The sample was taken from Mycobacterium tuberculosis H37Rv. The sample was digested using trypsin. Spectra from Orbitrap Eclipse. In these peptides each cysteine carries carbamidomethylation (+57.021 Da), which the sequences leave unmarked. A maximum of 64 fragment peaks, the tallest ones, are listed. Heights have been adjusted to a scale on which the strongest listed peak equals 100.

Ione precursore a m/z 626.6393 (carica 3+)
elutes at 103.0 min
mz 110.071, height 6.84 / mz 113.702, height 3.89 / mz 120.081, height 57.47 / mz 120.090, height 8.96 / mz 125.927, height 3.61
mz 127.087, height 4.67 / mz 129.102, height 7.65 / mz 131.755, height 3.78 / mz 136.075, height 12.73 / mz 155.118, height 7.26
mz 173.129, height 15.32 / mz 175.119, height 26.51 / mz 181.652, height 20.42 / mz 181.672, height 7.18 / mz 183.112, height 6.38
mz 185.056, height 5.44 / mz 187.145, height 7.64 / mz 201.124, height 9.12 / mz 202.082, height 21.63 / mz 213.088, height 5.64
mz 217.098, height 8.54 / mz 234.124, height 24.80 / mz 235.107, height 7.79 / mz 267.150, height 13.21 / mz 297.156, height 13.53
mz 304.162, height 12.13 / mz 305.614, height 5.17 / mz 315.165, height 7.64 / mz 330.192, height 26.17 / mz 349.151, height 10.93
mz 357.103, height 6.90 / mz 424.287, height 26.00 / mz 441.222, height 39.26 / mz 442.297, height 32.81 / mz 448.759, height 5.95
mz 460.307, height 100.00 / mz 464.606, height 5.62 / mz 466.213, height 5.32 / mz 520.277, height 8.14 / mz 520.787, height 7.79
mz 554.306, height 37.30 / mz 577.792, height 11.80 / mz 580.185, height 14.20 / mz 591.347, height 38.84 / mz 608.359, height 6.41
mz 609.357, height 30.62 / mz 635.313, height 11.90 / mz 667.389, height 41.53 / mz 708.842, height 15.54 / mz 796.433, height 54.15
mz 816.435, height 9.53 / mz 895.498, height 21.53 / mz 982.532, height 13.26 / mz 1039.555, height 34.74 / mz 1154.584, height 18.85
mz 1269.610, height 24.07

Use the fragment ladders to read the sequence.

A precursor at m/z 626.6393 with charge 3+ means a neutral mass of 1876.896 Da.

y series read C-terminus first; origin at water plus a proton (19.018):
y1 175.119: +156.101 = R
y2 304.162: +129.043 = E
y3 441.222: +137.060 = H
y4 554.306: +113.084 = L/I
y5 667.389: +113.083 = L/I
y6 796.433: +129.044 = E
y7 895.498: +99.065 = V
y8 982.532: +87.034 = S
y9 1039.555: +57.023 = G
y10 1154.584: +115.029 = D
y11 1269.610: +115.026 = D
The gap from the last y ion to the whole peptide (MH+) is 608.29, which corresponds to a gap of unknown composition

b series, read from the N-terminus, starting from a proton (1.007):
b2 201.124: +200.117 = maybe L/I + S, or T + V; order not shown
b3 315.165: +114.041 = N

b 315.165 plus y 1269.610 differs from the neutral mass plus two protons by 294.14 = maybe F + F

Combined: (200.117 Da)N(294.14 Da)DDGSVELLHER. These steps give only the mass of each gap. L = Leu or Ile.

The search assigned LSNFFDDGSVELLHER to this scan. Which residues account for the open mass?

LS accounts for the 200.117 gap (calc. 200.116).
FF accounts for the 294.14 gap (calc. 294.137).
The peptide's calculated mass is 1876.896 Da.

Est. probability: 99%
Ions assigned: 120.081: immonium F, 796.433: y6, 667.389: y5, 441.222: y3, 554.306: y4, 1039.555: y9, 175.119: y1, 1269.610: y11, 202.082: int SN, 895.498: y7, 1154.584: y10, 708.842: y12++, 173.129: a2, 297.156: b3-H2O, 982.532: y8, 304.162: y2, 635.313: y11++, 577.792: y10++, 349.151: int SNF, 201.124: b2, 520.277: y9++, 315.165: b3, 110.071: immonium H, 183.112: b2-H2O